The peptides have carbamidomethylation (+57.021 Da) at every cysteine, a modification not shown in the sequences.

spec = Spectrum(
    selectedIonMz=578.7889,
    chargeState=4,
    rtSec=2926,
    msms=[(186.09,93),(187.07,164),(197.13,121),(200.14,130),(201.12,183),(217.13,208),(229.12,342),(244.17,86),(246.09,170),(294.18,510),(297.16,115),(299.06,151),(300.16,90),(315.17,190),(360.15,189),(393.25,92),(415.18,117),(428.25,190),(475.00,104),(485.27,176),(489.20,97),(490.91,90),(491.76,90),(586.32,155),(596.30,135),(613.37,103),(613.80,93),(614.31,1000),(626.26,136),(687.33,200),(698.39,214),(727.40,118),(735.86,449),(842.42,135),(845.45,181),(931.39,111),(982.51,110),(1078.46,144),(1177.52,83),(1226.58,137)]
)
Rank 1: KADIGEIDPFDEHFSAFVFK
How sure: high
Other candidates: nothing close
Modified residues: none | Formula: C109H154N24O32 | Share of listed intensity explained: 83% | Bond coverage: 14 of 19 | Protein match: Peptide chain release factor 3 (prfC, A0AAQ2UAD1) | Position in protein: 281-300 | Observed mass: 2311.126 Da
Assigned peaks: 294.18 y(2), 393.25 y(3), 197.13 y(3)^2, 698.39 y(6), 845.45 y(7), 982.51 y(8), 491.76 y(8)^2, 1226.58 y(10), 613.80 y(10)^2, 687.33 y(11)^2, 735.86 y(12)^2, 490.91 y(12)^3, 200.14 b(2), 315.17 b(3), 428.25 b(4), 485.27 b(5), 614.31 b(6), 727.40 b(7), 842.42 b(8), 297.16 b(3)-H2O, 596.30 b(6)-H2O, 586.32 a(6), 187.07 internal AD, 201.12 internal DI-CO, 229.12 internal DI, 300.16 internal ADI, 360.15 internal DPF, 415.18 internal DIGE, 489.20 internal PFDE, 626.26 internal PFDEH

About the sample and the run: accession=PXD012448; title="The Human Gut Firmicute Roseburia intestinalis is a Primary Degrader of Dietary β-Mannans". The sample is from Roseburia intestinalis L1-82. Recorded for this sample: strain: L1-82; genome: PRJNA30005; medium: YCFA with 0.5% glucose; time: mid-exponential phase. The digestion used trypsin. Measured on Q Exactive (HCD).